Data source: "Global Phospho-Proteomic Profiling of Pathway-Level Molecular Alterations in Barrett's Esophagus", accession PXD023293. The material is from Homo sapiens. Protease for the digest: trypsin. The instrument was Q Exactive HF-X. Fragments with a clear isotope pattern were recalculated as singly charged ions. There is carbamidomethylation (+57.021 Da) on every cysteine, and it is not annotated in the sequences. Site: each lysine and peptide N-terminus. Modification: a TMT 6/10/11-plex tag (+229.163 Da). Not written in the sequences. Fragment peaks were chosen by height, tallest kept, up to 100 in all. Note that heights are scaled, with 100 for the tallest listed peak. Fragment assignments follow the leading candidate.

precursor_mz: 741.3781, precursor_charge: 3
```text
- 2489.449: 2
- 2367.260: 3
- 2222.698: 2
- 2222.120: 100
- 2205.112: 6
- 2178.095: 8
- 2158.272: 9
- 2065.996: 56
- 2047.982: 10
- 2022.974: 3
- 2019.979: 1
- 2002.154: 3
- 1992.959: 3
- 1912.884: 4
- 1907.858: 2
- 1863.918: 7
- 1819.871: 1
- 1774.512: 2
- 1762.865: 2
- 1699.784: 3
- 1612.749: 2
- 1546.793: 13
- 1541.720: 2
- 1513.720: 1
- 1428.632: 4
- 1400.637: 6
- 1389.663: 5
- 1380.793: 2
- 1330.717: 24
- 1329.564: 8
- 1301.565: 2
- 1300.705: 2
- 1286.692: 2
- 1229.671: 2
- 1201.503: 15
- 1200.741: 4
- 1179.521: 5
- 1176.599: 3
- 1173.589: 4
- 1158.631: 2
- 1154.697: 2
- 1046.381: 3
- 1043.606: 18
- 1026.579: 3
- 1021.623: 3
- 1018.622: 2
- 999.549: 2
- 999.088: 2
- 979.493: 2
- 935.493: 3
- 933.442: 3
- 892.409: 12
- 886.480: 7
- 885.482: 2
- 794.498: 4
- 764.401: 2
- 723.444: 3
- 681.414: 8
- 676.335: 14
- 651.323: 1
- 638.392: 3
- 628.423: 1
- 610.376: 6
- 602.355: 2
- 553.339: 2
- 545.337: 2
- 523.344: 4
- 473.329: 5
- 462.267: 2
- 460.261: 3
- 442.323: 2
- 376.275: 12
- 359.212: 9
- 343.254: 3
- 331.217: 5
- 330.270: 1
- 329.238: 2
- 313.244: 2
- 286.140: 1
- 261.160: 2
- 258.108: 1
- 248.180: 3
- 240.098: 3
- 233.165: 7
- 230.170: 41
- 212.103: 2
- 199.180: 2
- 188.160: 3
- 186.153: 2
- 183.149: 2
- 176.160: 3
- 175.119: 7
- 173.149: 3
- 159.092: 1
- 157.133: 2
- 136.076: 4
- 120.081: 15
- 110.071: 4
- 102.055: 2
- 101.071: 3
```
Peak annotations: 376.275: y1, 523.344: y2, 610.376: y3, 681.414: y4, 794.498: y5, 1021.623: y7, 1158.631: y8, 1229.671: y9, 1330.717: y10, 1546.793: y12, 1762.865: y14, 1863.918: y15, 359.212: b1, 460.261: b2, 676.335: b4, 892.409: b6, 1201.503: b9, 1329.564: b10, 1428.632: b11, 1541.720: b12, 1612.749: b13, 1699.784: b14, 331.217: a1, 1301.565: a10, 1400.637: a11, 1513.720: a12, 2222.120: precursor, 101.071: imm Q, 102.055: imm E, 120.081: imm F, 230.170: intact tag
Assignment: ETTDTDTADQVIASFK plus a sodium ion in place of a proton (+21.982 Da), site not determined (strong)
Protein: Alpha-actinin-4 (ACTN4, O43707); Observed mass: 2221.112 Da